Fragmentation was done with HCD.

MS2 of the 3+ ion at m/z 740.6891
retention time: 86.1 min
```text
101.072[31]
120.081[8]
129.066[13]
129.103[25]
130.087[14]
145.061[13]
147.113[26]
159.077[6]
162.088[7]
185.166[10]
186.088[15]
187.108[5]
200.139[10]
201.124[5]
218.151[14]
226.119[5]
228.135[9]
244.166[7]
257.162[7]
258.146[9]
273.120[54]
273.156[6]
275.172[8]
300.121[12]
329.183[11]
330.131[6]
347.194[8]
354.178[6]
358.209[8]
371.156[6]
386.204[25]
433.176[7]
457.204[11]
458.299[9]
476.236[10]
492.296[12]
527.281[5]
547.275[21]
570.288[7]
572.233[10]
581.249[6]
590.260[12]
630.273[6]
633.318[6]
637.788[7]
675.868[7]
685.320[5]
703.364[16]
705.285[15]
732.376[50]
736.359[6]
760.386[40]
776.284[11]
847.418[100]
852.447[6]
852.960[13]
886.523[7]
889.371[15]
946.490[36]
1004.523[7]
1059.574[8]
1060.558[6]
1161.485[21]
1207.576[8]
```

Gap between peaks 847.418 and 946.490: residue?
Gap: 99.072 | Match: valine (V) | Residue mass: 99.068

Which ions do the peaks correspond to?
847.418 is y9, 273.120 is b3, 760.386 is y8, 946.490 is y10, 101.072 is Imm-Q, 147.113 is y1, 129.103 is y1-H2O, 386.204 is b4, 1161.485 is b12, 547.275 is y5, 703.364 is y7, 889.371 is b9, 705.285 is b7, 186.088 is internal GQ, 130.087 is y1-NH3, 218.151 is y2, 145.061 is b2, 590.260 is b6, 300.121 is internal DPS, 457.204 is internal PSSGQ, 329.183 is y3-H2O, 200.139 is y2-H2O, 476.236 is y4, 228.135 is internal GVA, 347.194 is y3, 358.209 is a4, 1059.574 is y11, 433.176 is internal IGM[+15.9949]D, 570.288 is internal PSSGQL, 330.131 is internal AEE, 201.124 is y2-NH3, 187.108 is internal VS

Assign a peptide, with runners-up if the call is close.
SGQIGM[+15.9949]DPSSGQLVSGGVAEEAK
Confidence: very strong